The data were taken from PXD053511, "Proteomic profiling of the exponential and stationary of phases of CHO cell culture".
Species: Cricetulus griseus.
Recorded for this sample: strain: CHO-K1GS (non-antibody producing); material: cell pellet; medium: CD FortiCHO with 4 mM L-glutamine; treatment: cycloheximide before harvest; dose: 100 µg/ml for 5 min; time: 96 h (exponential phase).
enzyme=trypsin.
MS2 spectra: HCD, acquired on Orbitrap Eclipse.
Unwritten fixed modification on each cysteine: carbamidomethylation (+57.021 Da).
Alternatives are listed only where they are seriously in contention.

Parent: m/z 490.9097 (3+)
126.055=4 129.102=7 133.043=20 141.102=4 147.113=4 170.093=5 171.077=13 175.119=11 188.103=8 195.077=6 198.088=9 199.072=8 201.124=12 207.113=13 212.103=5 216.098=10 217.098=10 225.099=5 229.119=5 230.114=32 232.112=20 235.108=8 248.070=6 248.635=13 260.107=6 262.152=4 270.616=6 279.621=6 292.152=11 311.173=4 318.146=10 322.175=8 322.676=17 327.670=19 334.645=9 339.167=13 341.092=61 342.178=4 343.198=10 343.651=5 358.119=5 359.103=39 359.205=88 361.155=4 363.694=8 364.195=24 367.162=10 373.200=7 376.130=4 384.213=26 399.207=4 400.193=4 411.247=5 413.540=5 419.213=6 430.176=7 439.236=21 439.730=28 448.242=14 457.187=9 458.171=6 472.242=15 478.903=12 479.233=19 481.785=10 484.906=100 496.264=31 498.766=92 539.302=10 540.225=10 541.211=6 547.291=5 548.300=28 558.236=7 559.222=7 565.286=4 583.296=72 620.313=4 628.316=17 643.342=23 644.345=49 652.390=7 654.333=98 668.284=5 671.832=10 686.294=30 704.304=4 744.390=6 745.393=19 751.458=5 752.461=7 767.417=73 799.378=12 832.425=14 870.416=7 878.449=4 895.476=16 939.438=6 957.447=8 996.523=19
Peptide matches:
#1 QSCVTQLASHPSR (prob. 99%)
PTMs: only the fixed ones
Calculated monoisotopic mass: 1469.7045 Da
Precursor mass error: +1.9 ppm
Explained intensity: 69%
Residues whose order the peaks leave open: none
What each peak is: Imm-C(cam) (133.04), y1 (175.12), a2 (188.10), b2-H2O (198.09), b2-NH3 (199.07), int(VT) (201.12), int(TQ-H2O) (212.10), b2 (216.10), int(SH) (225.10), int(TQ) (230.11), int(CV-CO) (232.11), int(SC) (248.07), y4++ (248.64), int(CV) (260.11), y2 (262.15), y5++ (292.15), y6++ (327.67), y3-NH3 (342.18), int(TQL) (343.20), b3-H2O (358.12), b3-NH3 (359.10), y3 (359.21), int(CVT) (361.16), b3 (376.13), y7++ (384.21), y11+++ (419.21), y8-H2O++ (439.24), y8-NH3++ (439.73), y8++ (448.24), b4-H2O (457.19), b4-NH3 (458.17), y4-NH3 (479.23), prec-H2O+++ (484.91), y4 (496.26), y9++ (498.77), y10++ (548.30), b5-H2O (558.24), b5-NH3 (559.22), y5-H2O (565.29), y5 (583.30), y11++ (628.32), y6 (654.33), y12++ (671.83), b6-H2O (686.29), b6 (704.30), y7 (767.42), b7-H2O (799.38), b8-H2O (870.42), y8-NH3 (878.45), y8 (895.48), b9-H2O (957.45), y9 (996.52)
Likely co-fragmented peptide: EVVLQHVR, charge 2, m/z 490.29; its peaks: b2 (229.12), y3 (411.25), y4 (539.30), y5 (652.39), y6 (751.46)